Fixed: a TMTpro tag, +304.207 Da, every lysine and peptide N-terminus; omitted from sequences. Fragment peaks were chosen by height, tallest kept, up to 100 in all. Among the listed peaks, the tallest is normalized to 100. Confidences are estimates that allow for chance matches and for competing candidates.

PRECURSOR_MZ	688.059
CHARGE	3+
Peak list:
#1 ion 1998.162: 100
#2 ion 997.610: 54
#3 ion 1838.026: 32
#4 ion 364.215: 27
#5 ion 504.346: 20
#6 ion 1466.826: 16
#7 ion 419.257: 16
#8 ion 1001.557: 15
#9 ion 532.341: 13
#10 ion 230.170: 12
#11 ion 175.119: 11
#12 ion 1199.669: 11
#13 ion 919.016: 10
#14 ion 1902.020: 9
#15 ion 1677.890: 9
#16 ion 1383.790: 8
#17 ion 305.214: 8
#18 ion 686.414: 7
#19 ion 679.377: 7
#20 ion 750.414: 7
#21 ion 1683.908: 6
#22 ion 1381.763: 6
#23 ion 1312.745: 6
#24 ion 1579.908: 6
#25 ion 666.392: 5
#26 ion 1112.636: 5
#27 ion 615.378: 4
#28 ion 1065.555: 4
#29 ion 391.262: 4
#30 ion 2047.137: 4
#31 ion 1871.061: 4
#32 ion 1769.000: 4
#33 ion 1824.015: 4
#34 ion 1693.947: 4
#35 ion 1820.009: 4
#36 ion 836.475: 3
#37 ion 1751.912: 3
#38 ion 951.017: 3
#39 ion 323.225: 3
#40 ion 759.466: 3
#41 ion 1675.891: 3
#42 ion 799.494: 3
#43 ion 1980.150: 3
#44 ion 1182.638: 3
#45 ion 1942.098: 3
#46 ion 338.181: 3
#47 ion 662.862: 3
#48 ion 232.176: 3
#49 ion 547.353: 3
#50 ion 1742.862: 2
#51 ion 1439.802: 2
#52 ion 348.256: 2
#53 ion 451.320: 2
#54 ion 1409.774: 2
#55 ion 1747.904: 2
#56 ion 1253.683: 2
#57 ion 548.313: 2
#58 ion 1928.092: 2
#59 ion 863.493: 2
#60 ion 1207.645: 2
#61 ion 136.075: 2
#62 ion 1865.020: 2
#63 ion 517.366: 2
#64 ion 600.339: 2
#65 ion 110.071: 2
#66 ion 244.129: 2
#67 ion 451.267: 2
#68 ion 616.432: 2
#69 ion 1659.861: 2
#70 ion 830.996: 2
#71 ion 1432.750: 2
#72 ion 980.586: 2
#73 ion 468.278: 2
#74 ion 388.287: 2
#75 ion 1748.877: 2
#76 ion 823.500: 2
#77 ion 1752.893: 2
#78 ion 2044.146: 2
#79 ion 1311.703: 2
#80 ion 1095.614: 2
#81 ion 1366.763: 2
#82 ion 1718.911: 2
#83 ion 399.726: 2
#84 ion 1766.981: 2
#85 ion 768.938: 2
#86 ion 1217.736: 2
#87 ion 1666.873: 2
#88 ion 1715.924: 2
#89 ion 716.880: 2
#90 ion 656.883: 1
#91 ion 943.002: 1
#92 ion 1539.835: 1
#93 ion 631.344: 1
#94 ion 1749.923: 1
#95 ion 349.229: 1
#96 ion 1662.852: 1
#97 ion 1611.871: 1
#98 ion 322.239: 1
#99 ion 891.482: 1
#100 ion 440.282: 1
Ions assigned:
175.119  y1
338.181  y2
451.267  y3
997.610  y6
1112.636  y7
1199.669  y8
600.339  y8²⁺
1312.745  y9
656.883  y9²⁺
1383.790  y10
419.257  b1
532.341  b2
679.377  b3
750.414  b4
863.493  b5
1065.555  b7
980.586  y6-NH3
1095.614  y7-NH3
548.313  y7-NH3²⁺
1182.638  y8-NH3
1366.763  y10-NH3
1466.826  y11-CH4SO
1579.908  y12-CH4SO
615.378  b3-CH4SO
686.414  b4-CH4SO
799.494  b5-CH4SO
1001.557  b7-CH4SO
391.262  a1
504.346  a2
547.353  internal GGK
136.075  imm(Y)
305.214  intact tag
Interpretation: NIM[Oxidation]ALSDGGKLYR
Assignment confidence: near certain
Formula: C78[13C]14H154N20[15N]4O26S
Bonds covered: 10 of 12
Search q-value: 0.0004
Protein's organism: Mus musculus
Measured neutral mass: 2061.155 Da
Order not shown by the fragments: G8-K10

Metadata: Origin (species): Mus musculus. Proteins were proteolysed with trypsin. MS used: Orbitrap Fusion Lumos.